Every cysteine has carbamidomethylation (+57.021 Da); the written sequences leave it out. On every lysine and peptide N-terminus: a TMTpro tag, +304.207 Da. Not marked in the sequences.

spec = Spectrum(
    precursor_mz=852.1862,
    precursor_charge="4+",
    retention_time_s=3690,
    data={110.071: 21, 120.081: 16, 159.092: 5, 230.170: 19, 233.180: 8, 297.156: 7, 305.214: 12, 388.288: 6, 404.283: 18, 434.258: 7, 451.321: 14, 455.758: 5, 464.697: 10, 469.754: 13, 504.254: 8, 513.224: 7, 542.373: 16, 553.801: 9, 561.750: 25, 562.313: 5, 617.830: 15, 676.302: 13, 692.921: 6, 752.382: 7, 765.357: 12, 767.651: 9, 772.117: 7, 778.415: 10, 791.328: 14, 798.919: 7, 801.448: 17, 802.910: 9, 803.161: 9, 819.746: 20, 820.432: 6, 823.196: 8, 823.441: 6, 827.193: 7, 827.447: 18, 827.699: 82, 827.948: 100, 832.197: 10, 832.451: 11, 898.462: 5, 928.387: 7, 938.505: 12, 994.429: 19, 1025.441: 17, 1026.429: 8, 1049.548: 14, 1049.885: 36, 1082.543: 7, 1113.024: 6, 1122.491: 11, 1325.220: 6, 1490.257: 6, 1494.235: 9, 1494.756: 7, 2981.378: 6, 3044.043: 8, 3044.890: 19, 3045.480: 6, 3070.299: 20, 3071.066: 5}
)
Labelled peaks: 451.321 (y1 +K) | 542.373 (y4++ +SLK) | 692.921 (y7++ +GED) | 434.258 (b1 +E) | 765.357 (b4 +SED) | 994.429 (b6 +ND) | 798.919 (b9++ +LGK) | 1113.024 (b15-H3PO4++) | 827.699 (p-H3PO4++++) | 305.214 (whole tag) | 827.948 (p-H3PO4++++ isotope)
Proposed peptides:
- ESEDNDLGKES[+79.9663]EGEDSLKK | 0.90
Precursor error: -5.4 ppm; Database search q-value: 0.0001; Taxon: Mus musculus

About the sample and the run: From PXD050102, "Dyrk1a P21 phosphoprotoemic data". The sample was taken from Mus musculus. Recorded for this sample: material: whole brain; time: postnatal day 21; extract: phosphopeptide immunoaffinity enrichment. Protein digestion was performed with trypsin. Acquired on Orbitrap Fusion with HCD.